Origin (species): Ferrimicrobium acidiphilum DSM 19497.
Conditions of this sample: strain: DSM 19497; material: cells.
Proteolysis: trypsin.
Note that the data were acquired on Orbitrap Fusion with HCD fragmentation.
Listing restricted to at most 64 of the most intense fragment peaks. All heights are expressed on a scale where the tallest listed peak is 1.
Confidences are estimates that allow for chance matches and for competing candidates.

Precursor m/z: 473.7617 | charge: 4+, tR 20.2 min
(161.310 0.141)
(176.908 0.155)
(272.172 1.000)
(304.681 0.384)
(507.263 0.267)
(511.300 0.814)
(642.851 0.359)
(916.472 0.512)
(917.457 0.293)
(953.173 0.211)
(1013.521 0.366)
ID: SGRPIPPPPRPAANPDPR (60%); else something unlisted (40%)
Neutral mass: 1891.018 Da
Peak assignments: y2 at 272.172, b6^2+ at 304.681, b5 at 511.300, y12^2+ at 642.851